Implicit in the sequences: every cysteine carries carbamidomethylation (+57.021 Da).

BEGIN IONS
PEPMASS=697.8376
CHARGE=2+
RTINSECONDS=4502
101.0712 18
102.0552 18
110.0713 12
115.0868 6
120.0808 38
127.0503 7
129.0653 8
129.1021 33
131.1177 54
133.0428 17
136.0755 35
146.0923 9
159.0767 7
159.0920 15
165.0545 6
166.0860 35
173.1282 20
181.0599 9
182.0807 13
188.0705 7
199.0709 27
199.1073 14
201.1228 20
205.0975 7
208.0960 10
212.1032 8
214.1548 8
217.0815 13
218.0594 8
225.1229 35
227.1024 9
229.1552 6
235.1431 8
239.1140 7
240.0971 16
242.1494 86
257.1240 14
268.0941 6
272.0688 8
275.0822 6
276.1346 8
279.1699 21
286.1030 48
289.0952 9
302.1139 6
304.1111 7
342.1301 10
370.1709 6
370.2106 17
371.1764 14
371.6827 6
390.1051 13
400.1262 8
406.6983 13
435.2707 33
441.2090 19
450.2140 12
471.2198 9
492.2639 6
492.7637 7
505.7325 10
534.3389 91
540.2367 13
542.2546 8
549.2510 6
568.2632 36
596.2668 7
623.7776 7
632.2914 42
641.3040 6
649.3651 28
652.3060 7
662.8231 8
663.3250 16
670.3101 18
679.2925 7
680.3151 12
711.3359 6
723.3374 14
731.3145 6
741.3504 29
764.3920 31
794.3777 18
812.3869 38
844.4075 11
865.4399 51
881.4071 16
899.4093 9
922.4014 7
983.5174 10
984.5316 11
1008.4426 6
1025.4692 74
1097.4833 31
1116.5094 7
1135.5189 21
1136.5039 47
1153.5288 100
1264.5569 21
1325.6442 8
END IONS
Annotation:
- immonium Q, 101.0712
- immonium F, 120.0808
- immonium C(cam), 133.0428
- y1, 166.0860
- int(TD-H2O), 199.0709
- a2, 214.1548
- int(TD), 217.0815
- b2-NH3, 225.1229
- b2, 242.1494
- int(QQ), 257.1240
- y2, 279.1699
- int(QC), 289.0952
- b3, 370.2106
- y3, 435.2707
- y4, 534.3389
- y9-H2O²⁺, 568.2632
- y10-H2O²⁺, 632.2914
- y5, 649.3651
- y6, 764.3920
- y7, 865.4399
- y8-NH3, 1008.4426
- y8, 1025.4692
- b9, 1116.5094
- y9-H2O, 1135.5189
- y9-NH3, 1136.5039
- y9, 1153.5288
- y10-NH3, 1264.5569
Peptide: IQQCTDDVRLF (secure, 99%)
Modifications: only the fixed ones; Precursor mass error: -3.8 ppm; Intensity explained: 50%; Bond coverage: 9 of 10; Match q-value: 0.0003; From protein: Coactosin-like protein (COTL1, Q14019); Taxon: Homo sapiens; Order not fixed by the main ion series: I1-Q2

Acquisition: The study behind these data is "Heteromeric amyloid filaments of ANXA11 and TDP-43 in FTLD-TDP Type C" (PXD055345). Origin (species): Homo sapiens. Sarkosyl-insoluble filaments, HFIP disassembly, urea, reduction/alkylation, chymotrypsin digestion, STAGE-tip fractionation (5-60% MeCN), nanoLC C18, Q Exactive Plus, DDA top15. Recorded for this sample: material: prefrontal cortex, sarkosyl-insoluble filament extract; clinical group: FTLD-TDP type C; extract: sarkosyl-insoluble, chymotrypsin digest; fraction: 2. Digestion was done with chymotrypsin. The fragmentation method was HCD, and the measurements were made on Q Exactive Plus.